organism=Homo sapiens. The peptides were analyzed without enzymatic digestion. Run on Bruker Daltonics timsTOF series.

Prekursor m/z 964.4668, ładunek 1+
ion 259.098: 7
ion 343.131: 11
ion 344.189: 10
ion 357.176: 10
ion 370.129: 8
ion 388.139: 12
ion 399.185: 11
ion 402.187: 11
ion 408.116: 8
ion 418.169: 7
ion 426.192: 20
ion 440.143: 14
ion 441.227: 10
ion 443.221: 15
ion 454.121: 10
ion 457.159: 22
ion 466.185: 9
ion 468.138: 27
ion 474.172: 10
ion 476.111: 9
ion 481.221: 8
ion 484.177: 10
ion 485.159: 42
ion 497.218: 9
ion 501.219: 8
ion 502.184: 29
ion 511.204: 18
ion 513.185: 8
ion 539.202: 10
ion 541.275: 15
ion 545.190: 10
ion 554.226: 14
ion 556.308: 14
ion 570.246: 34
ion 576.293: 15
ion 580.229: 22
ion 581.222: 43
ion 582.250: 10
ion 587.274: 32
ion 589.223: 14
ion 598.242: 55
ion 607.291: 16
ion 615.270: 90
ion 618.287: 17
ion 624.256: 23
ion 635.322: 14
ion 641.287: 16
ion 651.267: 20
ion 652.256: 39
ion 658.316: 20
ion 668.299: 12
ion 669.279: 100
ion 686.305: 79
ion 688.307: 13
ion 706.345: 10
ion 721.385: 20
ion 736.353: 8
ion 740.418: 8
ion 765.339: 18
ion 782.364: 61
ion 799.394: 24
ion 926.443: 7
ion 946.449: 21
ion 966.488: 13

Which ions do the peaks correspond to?
y7 = 721.385, b4 = 388.139, b5 = 502.184, b6 = 615.270, b7 = 686.305, b8 = 799.394, b4-H2O = 370.129, b5-H2O = 484.177, b5-NH3 = 485.159, b6-NH3 = 598.242, b7-H2O = 668.299, b7-NH3 = 669.279, b8-NH3 = 782.364, a6 = 587.274, a7 = 658.316, prec-H2O = 946.449, int SGN = 259.098

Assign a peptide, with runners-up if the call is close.
NESGNIALF, probability 99%